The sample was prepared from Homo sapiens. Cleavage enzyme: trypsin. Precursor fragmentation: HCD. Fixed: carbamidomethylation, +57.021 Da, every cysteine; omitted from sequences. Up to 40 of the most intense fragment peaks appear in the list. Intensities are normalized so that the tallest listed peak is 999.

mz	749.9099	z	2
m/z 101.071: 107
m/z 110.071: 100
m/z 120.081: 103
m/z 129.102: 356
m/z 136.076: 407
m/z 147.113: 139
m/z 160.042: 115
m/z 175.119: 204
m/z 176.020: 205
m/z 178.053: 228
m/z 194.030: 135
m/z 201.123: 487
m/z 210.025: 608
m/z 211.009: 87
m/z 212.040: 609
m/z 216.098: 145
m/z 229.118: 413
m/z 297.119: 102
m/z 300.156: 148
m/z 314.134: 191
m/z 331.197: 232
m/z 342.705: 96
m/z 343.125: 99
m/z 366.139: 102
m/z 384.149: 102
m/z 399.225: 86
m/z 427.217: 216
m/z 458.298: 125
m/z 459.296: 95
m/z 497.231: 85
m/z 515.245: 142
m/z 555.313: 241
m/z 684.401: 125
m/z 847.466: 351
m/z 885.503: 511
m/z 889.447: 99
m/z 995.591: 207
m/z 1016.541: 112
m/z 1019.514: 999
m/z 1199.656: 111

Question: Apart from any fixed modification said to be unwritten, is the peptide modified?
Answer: Yes; deamidation on N10.

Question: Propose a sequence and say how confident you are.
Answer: DLASGAVPTN[Deamidated]LKPSK 99%

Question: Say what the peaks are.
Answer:
129.10	y1-H2O
147.11	y1
201.12	a2
216.10	int ASG
229.12	b2
300.16	b3
314.13	int PTN[Deamidated]
331.20	y3
427.22	int PTN[Deamidated]L
459.30	y4
497.23	b6-H2O
515.25	b6
555.31	int PTN[Deamidated]LK
885.50	y8
1199.66	y12

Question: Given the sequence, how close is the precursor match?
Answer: Referenced to the computed m/z of 749.9092, the error is +0.9 ppm.

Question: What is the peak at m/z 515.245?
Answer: You are looking at b6 at m/z 515.245, which corresponds to the first 6 residues (DLASGA), charge 1+.